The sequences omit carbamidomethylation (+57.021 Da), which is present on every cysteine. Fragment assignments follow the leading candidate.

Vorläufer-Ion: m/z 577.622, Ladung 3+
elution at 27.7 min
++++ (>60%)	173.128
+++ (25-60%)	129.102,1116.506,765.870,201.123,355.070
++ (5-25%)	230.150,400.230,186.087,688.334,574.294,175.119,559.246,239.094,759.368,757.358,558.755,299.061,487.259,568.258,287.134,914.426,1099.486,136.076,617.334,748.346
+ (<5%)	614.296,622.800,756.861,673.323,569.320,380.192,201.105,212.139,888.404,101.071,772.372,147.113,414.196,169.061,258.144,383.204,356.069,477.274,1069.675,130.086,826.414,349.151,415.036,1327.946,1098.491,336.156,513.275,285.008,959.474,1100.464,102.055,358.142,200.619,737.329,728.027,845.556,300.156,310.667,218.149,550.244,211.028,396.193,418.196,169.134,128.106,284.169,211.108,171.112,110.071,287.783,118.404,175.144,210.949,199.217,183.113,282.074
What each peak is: 175.119 is y1, 400.230 is y3, 200.619 is y3 2+, 574.294 is y5, 688.334 is y6, 759.368 is y7, 380.192 is y7 2+, 888.404 is y8, 1116.506 is y10, 558.755 is y10 2+, 673.323 is y12 2+, 765.870 is y14 2+, 201.123 is b2, 258.144 is b3, 487.259 is b5, 622.800 is b12 2+, 383.204 is y3-NH3, 336.156 is y6-NH3 2+, 1098.491 is y10-H2O, 1099.486 is y10-NH3, 550.244 is y10-NH3 2+, 756.861 is y14-H2O 2+, 757.358 is y14-NH3 2+, 183.113 is b2-H2O, 826.414 is b8-NH3, 614.296 is b12-NH3 2+, 173.128 is a2, 230.150 is a3, 171.112 is internal-LG, 186.087 is internal-GQ, 287.134 is internal-GQT, 358.142 is internal-PME, 101.071 is imm. Q, 102.055 is imm. E
Candidate sequences:
1) SLGQTKPMEANSSPQR | 99%
Mods: none | Monoisotopic mass: 1729.8417 Da | Share of listed intensity explained: 63% | Backbone bonds with an ion: 12 of 15 | Taxon: Marchantia polymorpha | Order not fixed by the main ion series: S1-L2, P7-M8, P14-Q15

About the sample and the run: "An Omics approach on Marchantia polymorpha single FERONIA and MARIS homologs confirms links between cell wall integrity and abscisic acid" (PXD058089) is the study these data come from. The sample under study is from Marchantia polymorpha. Sample details: run type: fraction series; material: thallus with rhizoids; pooled conditions: Tak-1, Tak-2, Mpfer-1, Mpmri-1; extract: strong cation exchange fractionation; fraction: SCX fraction 8. Proteins were subjected to digestion with trypsin. MS instrument: Q Exactive Plus | fragmentation: HCD.